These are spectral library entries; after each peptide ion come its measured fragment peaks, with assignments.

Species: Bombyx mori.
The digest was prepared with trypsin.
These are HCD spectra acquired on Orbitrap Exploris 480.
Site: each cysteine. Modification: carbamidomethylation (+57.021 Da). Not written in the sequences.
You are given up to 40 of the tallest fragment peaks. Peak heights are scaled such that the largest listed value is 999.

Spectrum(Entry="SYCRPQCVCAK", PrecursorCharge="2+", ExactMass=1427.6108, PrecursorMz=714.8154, productMz=[175.120, 200.141, 218.151, 223.109, 232.077, 251.104, 300.114, 363.201, 378.183, 380.182, 477.184, 477.695, 513.227, 527.227, 567.238, 569.238, 670.312, 698.305, 699.310, 792.355, 794.353, 862.387, 863.391, 926.394, 952.382, 953.391, 954.384, 1023.459, 1024.460, 1025.458, 1051.444, 1052.456, 1053.455, 1122.472, 1180.539, 1185.493, 1213.481, 1256.531, 1284.517, 1302.546], ab=[227, 186, 837, 999, 149, 238, 132, 236, 693, 225, 166, 326, 163, 137, 258, 207, 143, 199, 201, 227, 179, 216, 347, 191, 164, 183, 384, 217, 443, 836, 177, 380, 625, 216, 195, 354, 410, 687, 374, 189], label=["", "y2-H2O", "y2", "a2", "", "b2", "", "", "y3", "", "", "", "", "", "b4", "", "", "", "", "b6", "", "", "", "", "b7", "b7 M+1", "", "a8", "", "", "b8", "", "", "", "", "", "", "", "", ""])
Est. probability: 0.99